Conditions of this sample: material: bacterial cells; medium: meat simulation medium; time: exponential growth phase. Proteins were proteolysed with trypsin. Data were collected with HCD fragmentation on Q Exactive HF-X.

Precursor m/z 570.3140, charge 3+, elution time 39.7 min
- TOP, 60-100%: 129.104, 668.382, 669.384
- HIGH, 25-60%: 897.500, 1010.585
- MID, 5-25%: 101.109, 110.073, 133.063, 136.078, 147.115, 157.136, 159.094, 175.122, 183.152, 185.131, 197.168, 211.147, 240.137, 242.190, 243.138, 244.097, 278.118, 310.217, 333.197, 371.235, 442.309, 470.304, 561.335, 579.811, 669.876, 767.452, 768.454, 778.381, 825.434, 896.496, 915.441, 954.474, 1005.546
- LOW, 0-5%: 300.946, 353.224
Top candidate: DQKPLVIHATSADWK
Confidence: probable, 90%
Calculated monoisotopic mass: 1707.8944 Da
Mass error: +15.1 ppm
Cleavages seen: 5 of 14
Source protein: Quinol oxidase subunit 2 (qoxA, A0A1D2L6J8)
Location: 122-136
Measured neutral mass: 1707.920 Da
Residues whose order the peaks leave open: D1-Q2, K3-I7, A9-D13
Peak annotations: {"imm(K)": 101.11, "imm(H)": 110.07, "y1-18": 129.10, "y1": 147.12, "imm(W)": 159.09, "b2": 244.10, "y2": 333.20, "y7": 778.38, "y8": 915.44}
Likely co-fragmented peptide: KLEVPAPIDR [z=2] - y1 175.12, b2 242.19, b3 371.24, b4 470.30, y6 668.38, y7 767.45, y8 896.50